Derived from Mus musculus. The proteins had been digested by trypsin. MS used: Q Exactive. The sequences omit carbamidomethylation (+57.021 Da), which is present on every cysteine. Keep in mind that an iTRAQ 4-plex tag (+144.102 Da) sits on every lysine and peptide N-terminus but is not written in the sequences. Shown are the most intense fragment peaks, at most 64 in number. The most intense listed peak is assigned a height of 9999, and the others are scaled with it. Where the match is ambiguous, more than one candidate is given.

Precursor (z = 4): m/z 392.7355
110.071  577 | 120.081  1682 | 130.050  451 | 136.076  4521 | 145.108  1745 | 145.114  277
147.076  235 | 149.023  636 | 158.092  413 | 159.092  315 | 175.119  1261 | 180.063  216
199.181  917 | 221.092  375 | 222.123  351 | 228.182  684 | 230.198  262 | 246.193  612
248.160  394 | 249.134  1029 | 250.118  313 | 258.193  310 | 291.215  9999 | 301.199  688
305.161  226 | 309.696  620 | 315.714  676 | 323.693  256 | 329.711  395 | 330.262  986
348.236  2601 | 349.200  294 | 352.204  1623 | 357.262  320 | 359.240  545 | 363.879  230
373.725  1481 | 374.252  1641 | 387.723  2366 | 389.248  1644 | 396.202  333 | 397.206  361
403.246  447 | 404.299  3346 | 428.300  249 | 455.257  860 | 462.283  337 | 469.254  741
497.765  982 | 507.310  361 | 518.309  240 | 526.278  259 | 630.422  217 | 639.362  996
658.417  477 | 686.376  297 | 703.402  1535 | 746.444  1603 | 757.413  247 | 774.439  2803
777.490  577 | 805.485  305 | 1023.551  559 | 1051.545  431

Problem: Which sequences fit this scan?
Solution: RTPFGAYGGLLK (confidence 0.99)

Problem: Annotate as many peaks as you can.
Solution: 120.081 [imm F], 136.076 [imm Y], 145.108 [whole tag], 221.092 [YG internal], 291.215 [y1], 323.693 [b4^2], 352.204 [b5^2], 387.723 [b6^2], 404.299 [y2], 469.254 [b7^2], 497.765 [b8^2], 526.278 [b9^2], 639.362 [b11^2], 686.376 [b5-NH3], 703.402 [b5], 746.444 [a6], 757.413 [b6-NH3], 774.439 [b6], 1023.551 [a9], 1051.545 [b9]

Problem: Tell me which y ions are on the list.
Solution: y1 and y2.

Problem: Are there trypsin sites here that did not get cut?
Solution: 1, after R1.

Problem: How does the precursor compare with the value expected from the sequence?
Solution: A theoretical m/z of 392.7354 puts the error at +0.2 ppm.

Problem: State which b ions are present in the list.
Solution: b4, b5, b6, b7, b8, b9 and b11.